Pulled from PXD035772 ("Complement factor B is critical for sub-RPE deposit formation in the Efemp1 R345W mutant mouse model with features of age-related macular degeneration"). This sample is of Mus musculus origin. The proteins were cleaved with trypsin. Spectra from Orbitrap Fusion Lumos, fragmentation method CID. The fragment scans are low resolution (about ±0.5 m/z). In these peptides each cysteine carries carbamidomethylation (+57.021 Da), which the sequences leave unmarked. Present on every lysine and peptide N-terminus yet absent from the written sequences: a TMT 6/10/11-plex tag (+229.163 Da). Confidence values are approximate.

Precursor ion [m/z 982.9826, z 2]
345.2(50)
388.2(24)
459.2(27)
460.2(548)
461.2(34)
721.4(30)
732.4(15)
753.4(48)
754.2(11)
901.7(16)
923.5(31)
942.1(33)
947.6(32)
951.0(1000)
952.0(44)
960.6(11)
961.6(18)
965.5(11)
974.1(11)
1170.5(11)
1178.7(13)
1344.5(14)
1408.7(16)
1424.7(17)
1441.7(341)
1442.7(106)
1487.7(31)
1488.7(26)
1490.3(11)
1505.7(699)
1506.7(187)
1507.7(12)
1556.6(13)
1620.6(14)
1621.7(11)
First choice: DDPPAM[Oxidation]DFVTSAANLR
Assignment confidence: 90%
Precursor error: -0.3 ppm; Explained intensity: 46%; Backbone bonds with an ion: 3 of 15; Taxon: Mus musculus; Observed mass: 1963.951 Da; Stretches of unproven order: P3-V9, T10-R16
Matched peaks:
345.2(50) b1
388.2(24) ?
459.2(27) ?
460.2(548) b2
461.2(34) b2 M+1
721.4(30) ?
732.4(15) y7
753.4(48) y14^2+
754.2(11) ?
901.7(16) ?
923.5(31) ?
942.1(33) ?
947.6(32) ?
951.0(1000) ?
952.0(44) ?
960.6(11) ?
961.6(18) ?
965.5(11) ?
974.1(11) ?
1170.5(11) ?
1178.7(13) ?
1344.5(14) ?
1408.7(16) ?
1424.7(17) ?
1441.7(341) ?
1442.7(106) ?
1487.7(31) y14-H2O
1488.7(26) ?
1490.3(11) ?
1505.7(699) y14
1506.7(187) y14 M+1
1507.7(12) ?
1556.6(13) ?
1620.6(14) ?
1621.7(11) ?